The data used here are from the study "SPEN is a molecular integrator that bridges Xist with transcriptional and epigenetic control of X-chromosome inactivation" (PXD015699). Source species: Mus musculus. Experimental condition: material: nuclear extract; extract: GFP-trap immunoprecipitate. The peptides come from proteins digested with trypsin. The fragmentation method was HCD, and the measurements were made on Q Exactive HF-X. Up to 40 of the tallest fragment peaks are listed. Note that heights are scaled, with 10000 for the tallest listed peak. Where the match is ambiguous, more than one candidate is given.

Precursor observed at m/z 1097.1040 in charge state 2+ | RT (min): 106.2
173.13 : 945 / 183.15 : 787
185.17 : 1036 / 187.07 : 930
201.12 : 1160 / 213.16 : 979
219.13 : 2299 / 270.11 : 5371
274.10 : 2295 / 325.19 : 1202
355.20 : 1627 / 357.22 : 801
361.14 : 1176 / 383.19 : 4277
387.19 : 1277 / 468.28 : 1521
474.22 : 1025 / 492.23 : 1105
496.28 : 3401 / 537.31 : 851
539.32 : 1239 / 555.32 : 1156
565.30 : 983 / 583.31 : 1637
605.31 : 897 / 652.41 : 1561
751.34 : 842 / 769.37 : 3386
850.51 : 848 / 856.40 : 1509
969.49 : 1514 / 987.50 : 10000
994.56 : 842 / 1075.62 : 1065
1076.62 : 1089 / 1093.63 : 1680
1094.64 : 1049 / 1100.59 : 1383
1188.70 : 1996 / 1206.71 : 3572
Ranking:
1) VIGSPTPLNTLLPGDLLSGESI (0.90)
Modifications: none
Elemental formula: C98H165N23O33
Monoisotopic mass: 2192.1940 Da
Precursor error: -0.3 ppm
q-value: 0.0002
Fragment annotation:
* 219.13 = y2
* 492.23 = y5
* 605.31 = y6
* 987.50 = y10
* 1100.59 = y11
* 213.16 = b2
* 357.22 = b4
* 555.32 = b6
* 1093.63 = b11
* 1206.71 = b12
* 201.12 = y2-H2O
* 387.19 = y4-H2O
* 474.22 = y5-H2O
* 969.49 = y10-H2O
* 537.31 = b6-H2O
* 1075.62 = b11-H2O
* 1188.70 = b12-H2O
* 185.17 = a2
* 187.07 = int GE
* 270.11 = int PGD
* 274.10 = int SGE
* 325.19 = int PLN
* 355.20 = int IGSP
* 361.14 = int SGES
* 383.19 = int SPTP
* 496.28 = int PGDLL
* 539.32 = int PLNTL
* 583.31 = int PGDLLS
* 652.41 = int PLNTLL
* 1076.62 = b11-H2O 13C